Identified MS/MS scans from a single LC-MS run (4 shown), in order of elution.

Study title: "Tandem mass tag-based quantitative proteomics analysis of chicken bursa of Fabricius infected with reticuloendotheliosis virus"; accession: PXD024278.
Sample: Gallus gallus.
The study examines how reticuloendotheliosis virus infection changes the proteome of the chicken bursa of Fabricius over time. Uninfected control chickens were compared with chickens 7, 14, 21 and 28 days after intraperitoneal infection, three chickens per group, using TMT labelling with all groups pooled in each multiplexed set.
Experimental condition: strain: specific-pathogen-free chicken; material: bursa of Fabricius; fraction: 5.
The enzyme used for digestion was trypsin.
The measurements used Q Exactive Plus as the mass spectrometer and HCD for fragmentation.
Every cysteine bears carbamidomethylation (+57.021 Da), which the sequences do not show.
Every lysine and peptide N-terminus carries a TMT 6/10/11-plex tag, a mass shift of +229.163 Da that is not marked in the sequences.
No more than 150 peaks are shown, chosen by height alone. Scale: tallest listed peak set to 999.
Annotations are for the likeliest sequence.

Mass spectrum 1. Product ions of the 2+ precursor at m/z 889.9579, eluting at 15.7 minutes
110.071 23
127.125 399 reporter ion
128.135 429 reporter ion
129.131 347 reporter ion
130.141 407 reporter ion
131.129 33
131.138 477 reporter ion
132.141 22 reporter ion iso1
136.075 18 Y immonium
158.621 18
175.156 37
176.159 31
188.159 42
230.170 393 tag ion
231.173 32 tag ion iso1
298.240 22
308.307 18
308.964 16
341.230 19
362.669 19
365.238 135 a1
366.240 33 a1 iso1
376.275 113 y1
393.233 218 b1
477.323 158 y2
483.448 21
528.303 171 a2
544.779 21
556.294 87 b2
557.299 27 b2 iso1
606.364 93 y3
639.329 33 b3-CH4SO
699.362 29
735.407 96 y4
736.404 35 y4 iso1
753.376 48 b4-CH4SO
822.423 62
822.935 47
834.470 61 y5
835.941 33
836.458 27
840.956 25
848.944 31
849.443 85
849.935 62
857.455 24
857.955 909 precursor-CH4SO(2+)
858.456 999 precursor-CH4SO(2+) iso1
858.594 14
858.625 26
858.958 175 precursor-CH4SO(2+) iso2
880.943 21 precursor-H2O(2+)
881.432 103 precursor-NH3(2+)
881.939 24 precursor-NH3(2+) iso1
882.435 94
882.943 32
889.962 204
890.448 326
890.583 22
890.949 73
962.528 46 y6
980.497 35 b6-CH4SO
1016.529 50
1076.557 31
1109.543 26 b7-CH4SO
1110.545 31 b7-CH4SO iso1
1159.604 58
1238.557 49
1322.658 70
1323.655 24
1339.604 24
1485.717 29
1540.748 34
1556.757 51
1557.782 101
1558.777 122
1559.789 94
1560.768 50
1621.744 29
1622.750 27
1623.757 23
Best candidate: YYM[Oxidation]NQVEETK (very high)
Elemental formula: C73[13C]8H125N15[15N]2O25S
Precursor mass error: +2.8 ppm

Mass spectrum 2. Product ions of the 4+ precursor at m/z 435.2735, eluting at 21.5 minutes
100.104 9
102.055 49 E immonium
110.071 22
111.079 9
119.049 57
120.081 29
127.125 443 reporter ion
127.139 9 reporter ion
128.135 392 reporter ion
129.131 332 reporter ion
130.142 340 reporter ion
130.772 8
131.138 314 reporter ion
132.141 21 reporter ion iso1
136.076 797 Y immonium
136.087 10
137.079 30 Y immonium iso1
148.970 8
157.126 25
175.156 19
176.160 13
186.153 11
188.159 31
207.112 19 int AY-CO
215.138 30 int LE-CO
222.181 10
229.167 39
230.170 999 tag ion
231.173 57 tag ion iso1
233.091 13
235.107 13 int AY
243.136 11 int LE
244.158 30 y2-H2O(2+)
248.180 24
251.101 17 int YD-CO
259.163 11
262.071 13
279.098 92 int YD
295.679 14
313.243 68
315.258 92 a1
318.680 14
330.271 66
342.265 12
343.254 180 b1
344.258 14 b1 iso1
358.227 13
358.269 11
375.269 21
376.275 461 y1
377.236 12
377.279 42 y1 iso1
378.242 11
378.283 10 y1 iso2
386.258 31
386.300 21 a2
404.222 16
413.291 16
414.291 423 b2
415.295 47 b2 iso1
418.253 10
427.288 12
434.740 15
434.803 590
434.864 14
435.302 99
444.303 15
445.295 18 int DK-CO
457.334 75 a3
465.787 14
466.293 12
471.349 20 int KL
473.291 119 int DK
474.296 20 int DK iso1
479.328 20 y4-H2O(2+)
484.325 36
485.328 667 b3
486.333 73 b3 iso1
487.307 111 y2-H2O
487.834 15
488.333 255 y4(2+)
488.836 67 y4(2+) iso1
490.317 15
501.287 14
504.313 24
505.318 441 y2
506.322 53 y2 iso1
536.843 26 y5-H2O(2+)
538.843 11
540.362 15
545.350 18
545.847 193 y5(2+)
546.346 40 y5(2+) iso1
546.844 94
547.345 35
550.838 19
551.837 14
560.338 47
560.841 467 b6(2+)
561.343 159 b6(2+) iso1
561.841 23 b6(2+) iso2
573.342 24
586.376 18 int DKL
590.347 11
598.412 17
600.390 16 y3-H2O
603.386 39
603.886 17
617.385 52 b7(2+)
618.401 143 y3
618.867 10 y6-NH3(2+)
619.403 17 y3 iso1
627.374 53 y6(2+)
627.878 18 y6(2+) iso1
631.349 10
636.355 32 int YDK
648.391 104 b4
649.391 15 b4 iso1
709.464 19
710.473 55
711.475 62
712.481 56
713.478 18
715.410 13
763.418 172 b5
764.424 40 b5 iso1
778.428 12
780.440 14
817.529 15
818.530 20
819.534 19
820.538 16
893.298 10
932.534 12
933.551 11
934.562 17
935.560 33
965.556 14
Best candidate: IAAYDKLEK (very high)
Elemental formula: C72[13C]12H139N14[15N]3O21
Precursor mass error: +0.2 ppm

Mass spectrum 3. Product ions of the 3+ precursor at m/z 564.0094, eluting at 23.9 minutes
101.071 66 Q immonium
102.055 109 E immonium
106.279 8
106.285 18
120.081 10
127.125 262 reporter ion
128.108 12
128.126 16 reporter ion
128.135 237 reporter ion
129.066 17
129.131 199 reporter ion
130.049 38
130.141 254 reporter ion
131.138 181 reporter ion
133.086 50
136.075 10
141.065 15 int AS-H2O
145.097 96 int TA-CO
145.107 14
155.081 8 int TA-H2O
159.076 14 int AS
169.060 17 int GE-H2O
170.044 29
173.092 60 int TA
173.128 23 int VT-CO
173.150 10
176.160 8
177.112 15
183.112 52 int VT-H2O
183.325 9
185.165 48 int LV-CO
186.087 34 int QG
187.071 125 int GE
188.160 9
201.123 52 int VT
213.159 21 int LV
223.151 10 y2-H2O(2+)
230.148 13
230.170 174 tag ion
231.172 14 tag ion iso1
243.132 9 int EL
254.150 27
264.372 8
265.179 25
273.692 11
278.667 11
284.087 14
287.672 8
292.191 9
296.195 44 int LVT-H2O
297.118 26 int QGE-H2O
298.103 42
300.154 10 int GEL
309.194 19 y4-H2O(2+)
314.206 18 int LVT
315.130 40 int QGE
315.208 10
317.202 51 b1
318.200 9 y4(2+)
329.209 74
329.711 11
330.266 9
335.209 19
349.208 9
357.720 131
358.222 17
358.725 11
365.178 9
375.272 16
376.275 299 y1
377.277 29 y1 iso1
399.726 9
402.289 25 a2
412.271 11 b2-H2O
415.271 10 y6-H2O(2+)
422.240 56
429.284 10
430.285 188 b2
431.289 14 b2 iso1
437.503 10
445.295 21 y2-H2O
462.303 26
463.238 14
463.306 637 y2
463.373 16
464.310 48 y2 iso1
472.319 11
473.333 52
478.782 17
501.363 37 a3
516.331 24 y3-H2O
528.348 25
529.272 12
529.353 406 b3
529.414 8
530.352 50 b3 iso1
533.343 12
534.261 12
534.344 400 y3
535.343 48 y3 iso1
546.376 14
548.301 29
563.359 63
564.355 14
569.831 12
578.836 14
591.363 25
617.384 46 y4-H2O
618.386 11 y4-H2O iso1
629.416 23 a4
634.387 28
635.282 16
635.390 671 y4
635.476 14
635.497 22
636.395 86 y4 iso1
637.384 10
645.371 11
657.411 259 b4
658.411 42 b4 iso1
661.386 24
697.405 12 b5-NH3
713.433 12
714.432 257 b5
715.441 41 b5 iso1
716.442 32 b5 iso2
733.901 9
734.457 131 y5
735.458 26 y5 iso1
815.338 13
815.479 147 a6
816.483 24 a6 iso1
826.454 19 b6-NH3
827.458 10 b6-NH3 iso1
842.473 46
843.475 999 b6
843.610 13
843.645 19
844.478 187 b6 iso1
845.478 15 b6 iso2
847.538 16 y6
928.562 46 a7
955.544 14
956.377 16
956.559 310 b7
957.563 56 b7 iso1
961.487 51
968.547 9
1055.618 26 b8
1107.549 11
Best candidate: SLVQGELVTASK (very high)
Elemental formula: C69[13C]8H134N16[15N]2O23
Precursor mass error: -0.9 ppm

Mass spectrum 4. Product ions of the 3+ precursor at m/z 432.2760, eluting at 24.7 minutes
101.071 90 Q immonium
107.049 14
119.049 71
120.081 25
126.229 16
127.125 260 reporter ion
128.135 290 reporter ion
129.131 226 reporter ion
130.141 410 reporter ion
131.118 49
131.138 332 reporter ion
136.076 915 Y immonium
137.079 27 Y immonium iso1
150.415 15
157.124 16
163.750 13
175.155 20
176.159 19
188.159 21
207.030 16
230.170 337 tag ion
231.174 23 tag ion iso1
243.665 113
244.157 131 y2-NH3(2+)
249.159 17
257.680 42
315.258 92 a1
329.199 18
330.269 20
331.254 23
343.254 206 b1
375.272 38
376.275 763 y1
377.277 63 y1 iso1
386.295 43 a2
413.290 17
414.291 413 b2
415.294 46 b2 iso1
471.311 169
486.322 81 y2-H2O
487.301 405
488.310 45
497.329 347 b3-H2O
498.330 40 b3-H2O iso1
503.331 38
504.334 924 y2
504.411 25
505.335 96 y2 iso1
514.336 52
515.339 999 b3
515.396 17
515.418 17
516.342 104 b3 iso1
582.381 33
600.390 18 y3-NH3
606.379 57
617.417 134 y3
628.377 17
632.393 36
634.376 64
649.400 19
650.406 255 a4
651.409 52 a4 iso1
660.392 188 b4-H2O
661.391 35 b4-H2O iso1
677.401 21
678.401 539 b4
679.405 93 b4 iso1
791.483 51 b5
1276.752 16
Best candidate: LATYLQK (very high)
Elemental formula: C55[13C]8H105N11[15N]2O15
Precursor mass error: -0.0 ppm